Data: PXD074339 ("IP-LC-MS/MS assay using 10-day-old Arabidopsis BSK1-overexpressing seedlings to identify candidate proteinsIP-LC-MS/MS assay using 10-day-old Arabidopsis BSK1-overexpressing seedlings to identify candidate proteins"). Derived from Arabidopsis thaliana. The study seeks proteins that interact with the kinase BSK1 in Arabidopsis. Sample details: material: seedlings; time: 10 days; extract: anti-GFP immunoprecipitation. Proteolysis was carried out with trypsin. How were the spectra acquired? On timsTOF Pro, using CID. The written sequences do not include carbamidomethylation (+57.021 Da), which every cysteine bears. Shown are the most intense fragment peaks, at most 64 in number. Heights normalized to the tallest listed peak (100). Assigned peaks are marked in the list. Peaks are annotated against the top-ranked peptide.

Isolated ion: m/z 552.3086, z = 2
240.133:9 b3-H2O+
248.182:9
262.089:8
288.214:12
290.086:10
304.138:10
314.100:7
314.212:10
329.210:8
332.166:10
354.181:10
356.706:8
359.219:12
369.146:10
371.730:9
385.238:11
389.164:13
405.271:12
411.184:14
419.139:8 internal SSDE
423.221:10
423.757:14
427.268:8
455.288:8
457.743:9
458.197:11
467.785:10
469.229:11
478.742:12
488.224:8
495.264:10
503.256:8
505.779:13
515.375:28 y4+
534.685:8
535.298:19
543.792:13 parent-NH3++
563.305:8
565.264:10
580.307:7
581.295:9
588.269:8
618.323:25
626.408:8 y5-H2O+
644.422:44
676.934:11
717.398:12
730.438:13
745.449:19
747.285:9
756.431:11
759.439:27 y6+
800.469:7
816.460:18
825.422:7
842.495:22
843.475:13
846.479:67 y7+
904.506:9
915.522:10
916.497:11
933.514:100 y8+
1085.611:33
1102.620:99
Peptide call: GLSSDEVLKR (0.90)
PTMs: none; Theoretical neutral mass: 1102.5982 Da; Error: +4.0 ppm; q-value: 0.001; Measured neutral mass: 1102.603 Da; Order not fixed by the main ion series: G1-L2, D5-E6, V7-R10